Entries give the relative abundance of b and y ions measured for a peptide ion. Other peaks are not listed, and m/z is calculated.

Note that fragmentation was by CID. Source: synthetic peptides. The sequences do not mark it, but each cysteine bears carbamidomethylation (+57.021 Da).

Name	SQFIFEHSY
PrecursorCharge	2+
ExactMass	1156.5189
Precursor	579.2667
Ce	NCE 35
Mass, RA [%], assignment
182.081, 5, y1
216.098, 34, b2
268.111, 1, y4++
269.113, 5, y2
341.645, 2, y5++
363.166, 31, b3
398.187, 14, y6++
406.172, 14, y3
445.214, 4, b7++
471.721, 8, y7++
476.250, 24, b4
488.730, 50, b8++
535.215, 24, y4
623.319, 8, b5
682.283, 62, y5
752.361, 6, b6
795.367, 41, y6
889.420, 5, b7
942.436, 100, y7
976.452, 6, b8

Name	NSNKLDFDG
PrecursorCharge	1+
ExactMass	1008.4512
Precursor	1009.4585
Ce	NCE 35
Mass, RA [%], assignment
316.125, 1, b3
444.220, 9, b4
557.304, 32, b5
566.246, 2, y5
672.331, 41, b6
694.341, 18, y6
808.384, 19, y7
819.400, 61, b7
895.416, 10, y8
934.427, 100, b8

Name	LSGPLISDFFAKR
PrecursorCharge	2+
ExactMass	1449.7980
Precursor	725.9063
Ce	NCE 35
Mass, RA [%], assignment
303.214, 1, y2
355.198, 4, b4
374.251, 3, y3
468.282, 10, b5
492.269, 4, y8++
521.319, 5, y4
548.811, 5, y9++
581.366, 10, b6
597.338, 32, y10++
625.848, 86, y11++
638.850, 2, b12++
668.388, 30, y5
669.364, 39, y12++
783.425, 21, b8
870.447, 100, y7
930.493, 1, b9
983.531, 28, y8
1077.562, 4, b10
1096.615, 5, y9
1148.599, 2, b11
1193.668, 3, y10
1250.689, 4, y11
1276.694, 8, b12

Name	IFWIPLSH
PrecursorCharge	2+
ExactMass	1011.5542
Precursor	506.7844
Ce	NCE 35
Mass, RA [%], assignment
156.077, 18, y1
227.126, 1, y4++
243.109, 3, y2
261.160, 38, b2
356.193, 14, y3
376.708, 7, y6++
447.239, 20, b3
450.242, 9, y7++
453.246, 45, y4
560.323, 22, b4
566.330, 17, y5
657.376, 9, b5
752.409, 100, y6
857.492, 6, b7
899.477, 2, y7

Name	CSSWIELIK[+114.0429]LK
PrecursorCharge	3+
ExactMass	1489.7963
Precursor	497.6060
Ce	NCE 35
Mass, RA [%], assignment
147.113, 2, y1
248.070, 4, b2
251.671, 1, y3++
260.197, 29, y2
308.213, 21, y4++
335.102, 2, b3
364.755, 44, y5++
429.276, 15, y6++
485.818, 15, y7++
502.335, 40, y3
521.181, 14, b4
578.858, 2, y8++
615.419, 100, y4
616.311, 46, b9++
622.374, 6, y9++
634.265, 26, b5
665.890, 4, y10++
672.853, 5, b10++
728.503, 50, y5
763.308, 63, b6
857.545, 15, y6
876.392, 40, b7
989.476, 9, b8

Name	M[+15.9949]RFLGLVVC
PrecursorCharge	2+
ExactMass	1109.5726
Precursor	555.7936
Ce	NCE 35
Mass, RA [%], assignment
179.048, 37, y1
278.117, 66, y2
304.144, 1, b2
377.185, 28, y3
417.239, 14, b7++
451.212, 3, b3
466.773, 28, b8++
482.276, 2, y8++
490.269, 5, y4
547.291, 20, y5
564.296, 9, b4
621.318, 2, b5
660.375, 2, y6
734.402, 42, b6
807.443, 2, y7
833.470, 100, b7
932.539, 63, b8

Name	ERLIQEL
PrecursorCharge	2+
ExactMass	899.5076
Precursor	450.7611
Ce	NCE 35
Mass, RA [%], assignment
132.102, 17, y1
261.145, 39, y2
286.151, 12, b2
320.692, 40, b5++
385.214, 89, b6++
386.240, 4, y6++
389.203, 46, y3
399.235, 7, b3
502.287, 5, y4
512.319, 69, b4
615.371, 13, y5
640.378, 100, b5
769.420, 90, b6
771.472, 1, y6

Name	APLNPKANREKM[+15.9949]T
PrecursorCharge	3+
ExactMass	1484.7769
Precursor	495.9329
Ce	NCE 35
Mass, RA [%], assignment
169.097, 8, b2
267.101, 4, y2
396.224, 12, b4
433.213, 8, y7++
481.780, 8, b9++
545.787, 69, y9++
546.301, 50, b10++
602.809, 100, y10++
610.349, 38, b11++
659.351, 100, y11++
683.867, 12, b12++
707.877, 58, y12++
865.420, 4, y7

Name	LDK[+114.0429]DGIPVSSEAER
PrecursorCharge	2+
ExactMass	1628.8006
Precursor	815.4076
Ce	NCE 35
Mass, RA [%], assignment
375.199, 1, y3
471.256, 4, b3
504.241, 1, y4
586.283, 6, b4
591.273, 3, y5
643.305, 4, b5
678.305, 10, y6
701.352, 12, y12++
728.352, 3, b13++
756.389, 57, b6
758.866, 7, y13++
777.374, 1, y7
874.427, 100, y8
952.510, 6, b8
987.511, 2, y9
1039.542, 2, b9
1044.532, 10, y10
1159.559, 6, y11
1255.616, 1, b11
1455.696, 1, b13

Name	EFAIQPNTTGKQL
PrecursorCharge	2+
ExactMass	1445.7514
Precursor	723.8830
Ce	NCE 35
Mass, RA [%], assignment
260.160, 5, y2
277.118, 3, b2
348.155, 12, b3
388.255, 3, y3
429.738, 1, y8++
445.277, 9, y4
461.239, 14, b4
493.767, 4, y9++
546.325, 11, y5
550.309, 5, y10++
585.828, 18, y11++
589.298, 23, b5
594.306, 2, b11++
647.372, 15, y6
658.336, 42, b12++
659.362, 9, y12++
800.394, 6, b7
858.468, 100, y8
901.441, 4, b8
986.527, 33, y9
1002.489, 5, b9
1059.510, 2, b10
1099.611, 8, y10
1170.648, 8, y11
1187.605, 10, b11

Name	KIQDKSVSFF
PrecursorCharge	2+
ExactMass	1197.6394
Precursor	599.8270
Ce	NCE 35
Mass, RA [%], assignment
242.186, 23, b2
313.155, 75, y2
357.695, 5, y6++
370.245, 34, b3
400.187, 23, y3
415.208, 14, y7++
443.753, 9, b8++
479.237, 6, y8++
485.272, 100, b4
499.255, 49, y4
517.287, 100, b9++
535.779, 12, y9++
586.287, 20, y5
613.367, 45, b5
700.399, 18, b6
714.382, 69, y6
799.467, 94, b7
829.409, 57, y7
886.499, 78, b8
957.468, 80, y8
1033.568, 17, b9
1070.552, 82, y9

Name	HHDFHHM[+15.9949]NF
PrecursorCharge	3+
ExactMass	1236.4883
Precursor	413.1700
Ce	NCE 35
Mass, RA [%], assignment
166.086, 11, y1
275.125, 5, b2
280.129, 3, y2
337.643, 4, b5++
351.145, 3, y5++
390.152, 34, b3
406.173, 10, b6++
424.679, 39, y6++
427.165, 3, y3
479.690, 8, b7++
482.193, 2, y7++
537.220, 100, b4
550.722, 8, y8++
564.224, 2, y4
674.279, 3, b5

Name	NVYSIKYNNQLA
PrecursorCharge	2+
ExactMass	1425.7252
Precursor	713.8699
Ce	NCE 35
Mass, RA [%], assignment
331.198, 1, y3
377.182, 5, b3
445.241, 4, y4
464.214, 2, b4
482.267, 2, y8++
491.753, 2, b8++
559.283, 11, y5
577.298, 7, b5
607.314, 18, y10++
612.804, 29, b10++
656.848, 12, y11++
669.346, 100, b11++
705.393, 27, b6
722.347, 2, y6
850.442, 12, y7
868.456, 5, b7
963.526, 4, y8
982.499, 8, b8
1050.558, 7, y9
1096.542, 4, b9
1213.621, 9, y10
1224.601, 5, b10